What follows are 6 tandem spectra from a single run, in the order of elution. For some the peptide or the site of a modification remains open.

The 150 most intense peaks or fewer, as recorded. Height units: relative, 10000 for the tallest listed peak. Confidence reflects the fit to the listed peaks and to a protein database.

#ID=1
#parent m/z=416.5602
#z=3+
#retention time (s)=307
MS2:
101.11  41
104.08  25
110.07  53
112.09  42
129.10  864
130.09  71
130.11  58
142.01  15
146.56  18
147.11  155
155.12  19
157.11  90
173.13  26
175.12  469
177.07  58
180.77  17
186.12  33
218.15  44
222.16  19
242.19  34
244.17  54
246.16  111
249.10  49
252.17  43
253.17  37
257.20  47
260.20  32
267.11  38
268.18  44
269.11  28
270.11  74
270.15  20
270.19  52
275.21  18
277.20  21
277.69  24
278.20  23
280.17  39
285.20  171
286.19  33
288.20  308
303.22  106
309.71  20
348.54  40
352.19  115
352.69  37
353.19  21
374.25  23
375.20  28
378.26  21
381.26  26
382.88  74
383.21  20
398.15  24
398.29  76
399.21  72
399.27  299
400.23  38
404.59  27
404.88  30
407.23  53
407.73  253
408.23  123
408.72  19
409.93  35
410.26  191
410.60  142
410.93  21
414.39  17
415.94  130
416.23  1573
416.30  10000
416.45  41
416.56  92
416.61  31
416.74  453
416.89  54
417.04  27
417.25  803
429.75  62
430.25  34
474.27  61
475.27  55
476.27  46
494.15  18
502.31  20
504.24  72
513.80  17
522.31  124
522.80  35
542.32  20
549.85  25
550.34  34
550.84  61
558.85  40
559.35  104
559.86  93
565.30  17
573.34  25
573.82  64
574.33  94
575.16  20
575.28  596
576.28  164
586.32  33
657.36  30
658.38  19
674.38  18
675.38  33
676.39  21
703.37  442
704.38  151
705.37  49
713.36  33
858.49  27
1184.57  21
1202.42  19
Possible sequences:
* TCGKGNKGQKAR (90%)
Precursor mass error: +1.9 ppm
Intensity explained: 7%
Peak assignments: 101.11 (imm K), 112.09 (imm R-NH3), 157.11 (y1-H2O), 175.12 (y1), 177.07 (a2), 246.16 (y2), 280.17 (y5^2), 348.54 (y10^3), 374.25 (y3), 382.88 (y11^3), 383.21 (y11^3 13C), 416.56 (prec^3), 416.89 (prec^3 13C), 429.75 (y8^2), 430.25 (y8^2 13C), 502.31 (y4), 513.80 (y10-NH3^2), 522.31 (y10^2), 565.30 (y11-NH3^2), 573.82 (y11^2), 858.49 (y8)

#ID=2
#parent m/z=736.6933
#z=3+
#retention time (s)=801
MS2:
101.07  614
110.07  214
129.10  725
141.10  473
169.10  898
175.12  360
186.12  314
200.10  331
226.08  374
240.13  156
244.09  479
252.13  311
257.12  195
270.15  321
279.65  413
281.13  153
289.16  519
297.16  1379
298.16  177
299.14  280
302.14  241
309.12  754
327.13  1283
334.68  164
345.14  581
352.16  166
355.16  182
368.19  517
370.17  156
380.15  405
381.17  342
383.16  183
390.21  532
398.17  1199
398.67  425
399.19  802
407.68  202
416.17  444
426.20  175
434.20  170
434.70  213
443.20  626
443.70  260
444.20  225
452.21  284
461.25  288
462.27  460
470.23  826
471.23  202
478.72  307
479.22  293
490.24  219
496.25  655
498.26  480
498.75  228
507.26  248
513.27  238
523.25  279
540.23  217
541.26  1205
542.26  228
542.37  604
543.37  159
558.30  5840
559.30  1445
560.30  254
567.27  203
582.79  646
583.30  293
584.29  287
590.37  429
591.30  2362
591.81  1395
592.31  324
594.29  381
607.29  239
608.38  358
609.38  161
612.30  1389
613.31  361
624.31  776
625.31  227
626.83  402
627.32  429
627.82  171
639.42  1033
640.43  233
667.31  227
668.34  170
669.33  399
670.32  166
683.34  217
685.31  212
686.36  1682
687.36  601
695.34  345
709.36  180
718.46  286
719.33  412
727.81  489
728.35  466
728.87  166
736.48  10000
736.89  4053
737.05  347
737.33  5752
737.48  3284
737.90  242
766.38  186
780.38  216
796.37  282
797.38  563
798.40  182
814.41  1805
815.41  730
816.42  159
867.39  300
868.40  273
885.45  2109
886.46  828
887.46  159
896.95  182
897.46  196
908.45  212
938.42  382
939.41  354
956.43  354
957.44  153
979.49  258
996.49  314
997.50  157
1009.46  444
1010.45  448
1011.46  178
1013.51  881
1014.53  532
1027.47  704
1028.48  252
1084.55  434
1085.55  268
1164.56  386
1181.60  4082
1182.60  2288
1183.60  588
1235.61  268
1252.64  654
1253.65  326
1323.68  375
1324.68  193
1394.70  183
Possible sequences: not identified

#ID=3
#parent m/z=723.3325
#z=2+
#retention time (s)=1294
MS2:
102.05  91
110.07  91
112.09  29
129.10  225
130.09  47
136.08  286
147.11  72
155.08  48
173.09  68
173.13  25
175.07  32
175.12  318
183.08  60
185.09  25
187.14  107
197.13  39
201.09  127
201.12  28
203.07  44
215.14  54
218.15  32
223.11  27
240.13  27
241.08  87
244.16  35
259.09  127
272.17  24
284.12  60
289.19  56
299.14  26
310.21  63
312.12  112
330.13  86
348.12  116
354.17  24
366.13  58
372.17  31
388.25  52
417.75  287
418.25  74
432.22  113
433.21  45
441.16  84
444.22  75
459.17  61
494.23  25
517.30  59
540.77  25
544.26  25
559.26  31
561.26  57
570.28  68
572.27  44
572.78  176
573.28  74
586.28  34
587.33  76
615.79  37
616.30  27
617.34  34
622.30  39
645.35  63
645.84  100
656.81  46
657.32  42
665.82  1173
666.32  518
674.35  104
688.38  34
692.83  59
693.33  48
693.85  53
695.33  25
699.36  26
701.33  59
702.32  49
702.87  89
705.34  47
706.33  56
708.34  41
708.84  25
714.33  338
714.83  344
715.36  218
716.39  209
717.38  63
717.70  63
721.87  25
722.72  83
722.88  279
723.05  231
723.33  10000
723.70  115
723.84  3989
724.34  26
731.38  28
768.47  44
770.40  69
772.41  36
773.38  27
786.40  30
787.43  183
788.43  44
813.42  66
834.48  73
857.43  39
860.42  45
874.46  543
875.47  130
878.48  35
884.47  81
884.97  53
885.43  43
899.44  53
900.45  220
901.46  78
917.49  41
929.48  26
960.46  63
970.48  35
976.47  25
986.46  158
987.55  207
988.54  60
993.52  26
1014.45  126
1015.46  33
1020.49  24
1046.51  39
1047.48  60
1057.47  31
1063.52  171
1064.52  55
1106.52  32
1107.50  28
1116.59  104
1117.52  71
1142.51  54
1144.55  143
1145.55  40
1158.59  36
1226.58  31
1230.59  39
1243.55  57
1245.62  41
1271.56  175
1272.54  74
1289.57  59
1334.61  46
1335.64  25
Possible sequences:
* DSYYSRLEQER (90%)
Precursor mass error: -5.4 ppm
Intensity explained: 69%
Peak assignments: 102.05 (imm E), 112.09 (imm R-NH3), 136.08 (imm Y), 175.07 (a2), 175.12 (y1), 203.07 (b2), 348.12 (b3-H2O), 366.13 (b3), 432.22 (y3), 540.77 (y8^2), 561.26 (y4), 622.30 (y9^2), 656.81 (y10-H2O^2), 657.32 (y10-H2O^2 13C), 665.82 (y10^2), 666.32 (y10^2 13C), 674.35 (y5), 714.33 (prec-H2O^2), 714.83 (prec-NH3^2), 723.33 (prec^2), 723.84 (prec^2 13C), 724.34 (prec^2 13C2), 813.42 (y6-NH3), 900.45 (y7-NH3), 917.49 (y7), 986.46 (a8), 1014.45 (b8), 1015.46 (b8 13C), 1063.52 (y8-NH3), 1064.52 (y8-NH3 13C), 1142.51 (b9), 1226.58 (y9-NH3), 1271.56 (b10)
Probably mixed in: EAEELSAAQEVAAK (2+, m/z 723.36): 147.11 (y1), 201.09 (b2), 218.15 (y2), 289.19 (y3), 330.13 (b3), 388.25 (y4), 459.17 (b4), 517.30 (y5), 716.39 (y7), 787.43 (y8), 874.46 (y9), 987.55 (y10), 1116.59 (y11), 1245.62 (y12)

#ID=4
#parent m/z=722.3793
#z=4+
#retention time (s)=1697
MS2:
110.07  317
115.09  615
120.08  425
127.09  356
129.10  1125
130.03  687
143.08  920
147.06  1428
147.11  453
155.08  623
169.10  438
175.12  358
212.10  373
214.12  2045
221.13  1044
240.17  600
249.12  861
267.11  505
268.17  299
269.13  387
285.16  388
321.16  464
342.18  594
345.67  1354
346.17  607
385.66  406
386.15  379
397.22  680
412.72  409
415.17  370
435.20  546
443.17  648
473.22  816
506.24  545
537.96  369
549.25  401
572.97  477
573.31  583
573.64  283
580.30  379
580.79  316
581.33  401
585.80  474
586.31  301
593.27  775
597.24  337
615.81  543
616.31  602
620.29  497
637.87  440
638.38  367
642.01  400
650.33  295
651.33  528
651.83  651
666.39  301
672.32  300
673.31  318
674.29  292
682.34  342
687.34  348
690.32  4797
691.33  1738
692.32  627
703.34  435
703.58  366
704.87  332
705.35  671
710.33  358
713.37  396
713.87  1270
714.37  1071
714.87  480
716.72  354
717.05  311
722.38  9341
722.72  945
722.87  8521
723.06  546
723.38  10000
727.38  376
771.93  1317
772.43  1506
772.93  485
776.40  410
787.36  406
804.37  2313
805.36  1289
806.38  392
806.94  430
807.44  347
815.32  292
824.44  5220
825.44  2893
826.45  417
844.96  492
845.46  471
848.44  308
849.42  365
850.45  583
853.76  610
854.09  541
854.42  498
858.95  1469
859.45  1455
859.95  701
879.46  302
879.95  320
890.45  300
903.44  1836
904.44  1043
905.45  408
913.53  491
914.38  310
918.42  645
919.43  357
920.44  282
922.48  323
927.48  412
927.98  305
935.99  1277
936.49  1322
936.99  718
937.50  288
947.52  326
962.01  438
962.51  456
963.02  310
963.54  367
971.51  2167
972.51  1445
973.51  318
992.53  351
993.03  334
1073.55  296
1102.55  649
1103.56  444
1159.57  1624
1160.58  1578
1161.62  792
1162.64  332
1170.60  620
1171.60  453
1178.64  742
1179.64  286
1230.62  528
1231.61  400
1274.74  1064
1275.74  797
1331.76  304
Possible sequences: not identified
A peptide near this m/z would explain some peaks: AAAAGMFPGGYFKR (2+, m/z 722.37): 143.08 (b2), 175.12 (y1), 214.12 (b3), 285.16 (b4), 342.18 (b5), 473.22 (b6), 620.29 (b7), 824.44 (y7), 971.51 (y8), 1102.55 (y9), 1159.57 (y10), 1230.62 (y11)

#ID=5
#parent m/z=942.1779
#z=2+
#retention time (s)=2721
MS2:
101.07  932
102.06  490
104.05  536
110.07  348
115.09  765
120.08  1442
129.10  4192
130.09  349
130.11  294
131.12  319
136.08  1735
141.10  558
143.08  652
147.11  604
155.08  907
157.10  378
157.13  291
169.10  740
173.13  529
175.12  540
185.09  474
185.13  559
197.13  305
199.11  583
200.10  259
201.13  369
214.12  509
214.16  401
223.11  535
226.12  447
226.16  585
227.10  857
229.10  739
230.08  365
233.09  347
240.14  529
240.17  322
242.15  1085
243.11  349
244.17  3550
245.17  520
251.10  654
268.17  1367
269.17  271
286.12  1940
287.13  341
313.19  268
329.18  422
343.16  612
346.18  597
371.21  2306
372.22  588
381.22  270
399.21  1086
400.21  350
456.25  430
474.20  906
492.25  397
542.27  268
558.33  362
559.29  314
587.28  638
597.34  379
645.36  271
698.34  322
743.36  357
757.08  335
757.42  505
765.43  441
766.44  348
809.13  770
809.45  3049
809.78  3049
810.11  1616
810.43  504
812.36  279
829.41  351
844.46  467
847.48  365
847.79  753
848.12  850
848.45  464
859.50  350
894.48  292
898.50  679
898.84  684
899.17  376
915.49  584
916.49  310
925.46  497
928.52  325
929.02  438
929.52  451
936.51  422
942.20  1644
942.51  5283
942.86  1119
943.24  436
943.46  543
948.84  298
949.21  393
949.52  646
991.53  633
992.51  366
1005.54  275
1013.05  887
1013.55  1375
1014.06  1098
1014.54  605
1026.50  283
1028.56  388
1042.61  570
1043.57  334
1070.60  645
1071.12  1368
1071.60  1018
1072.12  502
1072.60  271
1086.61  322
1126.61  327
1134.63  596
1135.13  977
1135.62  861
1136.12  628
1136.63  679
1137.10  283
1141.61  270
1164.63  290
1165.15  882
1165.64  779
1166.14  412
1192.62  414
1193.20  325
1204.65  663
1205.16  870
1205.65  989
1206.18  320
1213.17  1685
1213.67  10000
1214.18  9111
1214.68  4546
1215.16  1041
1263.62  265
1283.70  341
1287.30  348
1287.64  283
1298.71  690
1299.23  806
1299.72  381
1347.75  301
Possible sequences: none found

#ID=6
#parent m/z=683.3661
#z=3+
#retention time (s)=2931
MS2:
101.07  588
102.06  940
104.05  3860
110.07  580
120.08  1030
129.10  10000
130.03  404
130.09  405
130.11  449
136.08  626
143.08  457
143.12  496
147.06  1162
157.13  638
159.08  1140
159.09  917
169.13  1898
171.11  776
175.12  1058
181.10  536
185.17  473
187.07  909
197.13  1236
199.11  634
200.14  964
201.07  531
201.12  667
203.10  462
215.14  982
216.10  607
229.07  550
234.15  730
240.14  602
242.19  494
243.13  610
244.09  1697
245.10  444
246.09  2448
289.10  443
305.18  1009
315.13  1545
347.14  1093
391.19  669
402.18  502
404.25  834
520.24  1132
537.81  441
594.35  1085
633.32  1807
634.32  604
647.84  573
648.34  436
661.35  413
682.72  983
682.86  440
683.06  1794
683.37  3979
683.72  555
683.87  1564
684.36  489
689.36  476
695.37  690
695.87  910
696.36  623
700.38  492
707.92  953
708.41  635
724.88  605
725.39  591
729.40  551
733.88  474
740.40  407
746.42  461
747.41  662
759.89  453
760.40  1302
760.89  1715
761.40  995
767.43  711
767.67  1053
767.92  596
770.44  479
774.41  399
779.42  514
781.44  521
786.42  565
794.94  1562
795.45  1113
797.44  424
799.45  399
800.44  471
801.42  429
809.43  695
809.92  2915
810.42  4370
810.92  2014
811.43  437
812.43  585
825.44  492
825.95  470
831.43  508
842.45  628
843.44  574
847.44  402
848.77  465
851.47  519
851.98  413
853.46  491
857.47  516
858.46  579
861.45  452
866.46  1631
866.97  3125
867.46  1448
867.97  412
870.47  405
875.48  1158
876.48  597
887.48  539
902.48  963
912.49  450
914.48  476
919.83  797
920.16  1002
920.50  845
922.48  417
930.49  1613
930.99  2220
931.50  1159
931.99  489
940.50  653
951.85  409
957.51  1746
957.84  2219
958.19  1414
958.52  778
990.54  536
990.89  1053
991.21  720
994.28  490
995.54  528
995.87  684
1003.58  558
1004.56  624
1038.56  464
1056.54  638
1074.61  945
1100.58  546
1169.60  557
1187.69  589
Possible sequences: no reliable match

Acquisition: Sample source (organism): Akkermansia muciniphila ATCC BAA-835. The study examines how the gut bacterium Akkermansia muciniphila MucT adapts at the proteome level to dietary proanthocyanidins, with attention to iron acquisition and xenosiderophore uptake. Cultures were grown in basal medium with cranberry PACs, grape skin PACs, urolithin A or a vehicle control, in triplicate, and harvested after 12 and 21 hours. The sample: strain: MucT (ATCC BAA-835); material: cells; medium: basal medium; treatment: vehicle control; time: 21 h. Proteins were cut into peptides with trypsin. Recorded with HCD fragmentation (instrument: Orbitrap Exploris 480).